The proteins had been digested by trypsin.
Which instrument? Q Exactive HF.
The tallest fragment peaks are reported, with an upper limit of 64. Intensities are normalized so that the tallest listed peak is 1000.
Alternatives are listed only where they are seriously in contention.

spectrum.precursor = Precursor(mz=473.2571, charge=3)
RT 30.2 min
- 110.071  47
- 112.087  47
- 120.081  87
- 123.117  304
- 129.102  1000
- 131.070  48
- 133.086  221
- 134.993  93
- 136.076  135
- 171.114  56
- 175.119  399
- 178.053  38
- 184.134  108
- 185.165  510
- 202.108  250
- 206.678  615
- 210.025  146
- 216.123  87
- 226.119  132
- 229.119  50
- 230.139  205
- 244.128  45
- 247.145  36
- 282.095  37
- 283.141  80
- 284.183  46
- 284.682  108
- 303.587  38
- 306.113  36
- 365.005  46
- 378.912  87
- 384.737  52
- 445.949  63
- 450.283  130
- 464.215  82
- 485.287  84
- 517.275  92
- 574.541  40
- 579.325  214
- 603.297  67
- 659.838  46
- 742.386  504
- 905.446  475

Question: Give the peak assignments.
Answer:
112.087	R-NH3 immonium
120.081	F immonium
136.076	Y immonium
175.119	y1
185.165	a2
450.283	y3
464.215	int(GDKY)
517.275	y7²⁺
579.325	y4
603.297	y9²⁺
659.838	y10²⁺
742.386	y5
905.446	y6

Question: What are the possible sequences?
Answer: VIGDKYYEFKR, probability 99%

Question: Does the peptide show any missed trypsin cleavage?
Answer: 2, located after K5 and K10.

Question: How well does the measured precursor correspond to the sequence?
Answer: With a calculated m/z of 473.2540, the error comes to +6.6 ppm.

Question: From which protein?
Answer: DNA-directed RNA polymerase subunit Rpo10 (rpo10, P60292), residues 13 to 23.